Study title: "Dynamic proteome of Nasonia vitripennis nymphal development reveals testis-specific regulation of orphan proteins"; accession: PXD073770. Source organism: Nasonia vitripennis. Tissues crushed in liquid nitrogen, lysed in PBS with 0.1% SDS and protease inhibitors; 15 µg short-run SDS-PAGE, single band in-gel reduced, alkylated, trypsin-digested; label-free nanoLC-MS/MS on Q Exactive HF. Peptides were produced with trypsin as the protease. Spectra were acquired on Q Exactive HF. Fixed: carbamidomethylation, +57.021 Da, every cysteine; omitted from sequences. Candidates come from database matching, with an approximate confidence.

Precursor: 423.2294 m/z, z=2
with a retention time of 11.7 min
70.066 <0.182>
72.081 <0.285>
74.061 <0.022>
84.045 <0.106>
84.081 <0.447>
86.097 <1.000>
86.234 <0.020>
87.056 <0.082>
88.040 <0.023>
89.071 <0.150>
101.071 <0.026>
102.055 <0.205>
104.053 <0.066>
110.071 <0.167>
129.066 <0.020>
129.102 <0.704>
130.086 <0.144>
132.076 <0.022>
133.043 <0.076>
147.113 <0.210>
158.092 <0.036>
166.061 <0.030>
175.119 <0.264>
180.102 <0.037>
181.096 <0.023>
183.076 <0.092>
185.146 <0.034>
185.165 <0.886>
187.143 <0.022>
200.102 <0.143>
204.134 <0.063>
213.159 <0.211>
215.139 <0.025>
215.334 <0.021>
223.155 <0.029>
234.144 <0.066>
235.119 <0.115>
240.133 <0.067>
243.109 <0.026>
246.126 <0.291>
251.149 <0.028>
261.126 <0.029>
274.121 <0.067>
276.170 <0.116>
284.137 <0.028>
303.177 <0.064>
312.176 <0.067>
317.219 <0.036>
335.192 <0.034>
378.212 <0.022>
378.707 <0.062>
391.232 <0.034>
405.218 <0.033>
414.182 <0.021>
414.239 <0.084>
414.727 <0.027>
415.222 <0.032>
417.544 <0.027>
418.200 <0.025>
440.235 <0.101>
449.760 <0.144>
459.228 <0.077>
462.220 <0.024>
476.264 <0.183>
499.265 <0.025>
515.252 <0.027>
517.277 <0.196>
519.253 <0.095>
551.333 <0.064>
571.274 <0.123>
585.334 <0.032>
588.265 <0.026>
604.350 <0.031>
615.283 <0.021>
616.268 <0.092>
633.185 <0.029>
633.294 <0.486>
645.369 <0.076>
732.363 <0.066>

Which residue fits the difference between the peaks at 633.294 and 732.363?
Between the peaks lies a gap of 99.069, matching valine (V), for which the residue mass is 99.068.

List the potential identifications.
  LVNTQDR - firm

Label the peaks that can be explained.
* 72.08 = immonium V
* 74.06 = immonium T
* 84.05 = immonium Q-NH3
* 86.10 = immonium L/I
* 87.06 = immonium N
* 88.04 = immonium D
* 101.07 = immonium Q
* 158.09 = y1-NH3
* 175.12 = y1
* 185.17 = a2
* 213.16 = b2
* 418.20 = y3
* 519.25 = y4
* 615.28 = y5-H2O
* 616.27 = y5-NH3
* 633.29 = y5
* 732.36 = y6